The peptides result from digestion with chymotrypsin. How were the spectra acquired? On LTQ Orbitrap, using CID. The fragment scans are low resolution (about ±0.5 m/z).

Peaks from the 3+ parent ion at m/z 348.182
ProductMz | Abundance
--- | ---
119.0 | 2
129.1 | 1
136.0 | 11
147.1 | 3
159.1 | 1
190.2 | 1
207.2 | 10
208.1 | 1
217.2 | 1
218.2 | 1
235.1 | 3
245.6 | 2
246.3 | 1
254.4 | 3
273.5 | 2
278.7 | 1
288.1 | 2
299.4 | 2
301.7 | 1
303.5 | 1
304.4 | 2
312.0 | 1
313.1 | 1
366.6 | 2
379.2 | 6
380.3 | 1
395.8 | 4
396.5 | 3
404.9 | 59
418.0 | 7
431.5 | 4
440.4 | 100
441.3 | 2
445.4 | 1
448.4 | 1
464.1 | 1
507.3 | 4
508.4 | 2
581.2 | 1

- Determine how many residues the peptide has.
  Peptide length = 9 residues.

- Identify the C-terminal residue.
  F = phenylalanine.

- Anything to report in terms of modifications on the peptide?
  No modifications to list.

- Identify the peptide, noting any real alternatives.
  YADSVKGRF, 0.99

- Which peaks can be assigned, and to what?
  y8^2+ at 440.4, y7^2+ at 404.9, Y immonium at 136.0, a2 at 207.2, y3 at 379.2, y7-H2O^2+ at 395.8, y4 at 507.3, y4^2+ at 254.4, b2 at 235.1, y3 M+1 at 380.3

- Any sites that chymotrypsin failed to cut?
  Missed cleavages: 1; C-terminal to Y1.

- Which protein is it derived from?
  Immunoglobulin heavy variable 3-64D (IGHV3-64D, A0A0J9YX35), residues 79 to 87; the same sequence is also encoded elsewhere (other genes: 17).

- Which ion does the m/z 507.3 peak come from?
  m/z 507.3 is labelled y4, which refers to the last 4 residues (KGRF), charge 1+.

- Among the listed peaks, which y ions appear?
  y3, y4, y7 and y8.